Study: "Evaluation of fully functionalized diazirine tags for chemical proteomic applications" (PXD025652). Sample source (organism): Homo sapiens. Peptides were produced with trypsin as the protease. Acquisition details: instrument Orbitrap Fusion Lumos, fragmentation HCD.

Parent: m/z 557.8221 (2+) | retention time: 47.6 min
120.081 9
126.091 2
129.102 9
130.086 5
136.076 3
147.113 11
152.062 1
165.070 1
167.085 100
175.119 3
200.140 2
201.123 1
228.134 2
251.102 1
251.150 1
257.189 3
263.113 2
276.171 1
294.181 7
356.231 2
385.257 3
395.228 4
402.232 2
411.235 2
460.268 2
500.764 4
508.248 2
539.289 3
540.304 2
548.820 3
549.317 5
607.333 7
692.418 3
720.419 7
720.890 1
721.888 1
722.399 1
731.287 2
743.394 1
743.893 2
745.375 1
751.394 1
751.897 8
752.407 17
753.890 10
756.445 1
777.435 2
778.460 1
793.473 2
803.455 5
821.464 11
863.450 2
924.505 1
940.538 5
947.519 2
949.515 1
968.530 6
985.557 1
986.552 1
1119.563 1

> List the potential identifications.
RGFVFITFK [99%]

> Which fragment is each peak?
imm(F) (120.081) | y1-H2O+ (129.102) | y1-NH3+ (130.086) | y1+ (147.113) | y2-H2O+ (276.171) | y2+ (294.181) | y3+ (395.228) | b7-H2O++ (402.232) | b7++ (411.235) | b4+ (460.268) | parent-H2O++ (548.820) | b5+ (607.333) | a6+ (692.418) | b6+ (720.419) | a7+ (793.473) | b7-H2O+ (803.455) | b7+ (821.464) | a8+ (940.538) | b8+ (968.530)

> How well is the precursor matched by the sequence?
The expected m/z is 557.8240, making the error -3.5 ppm.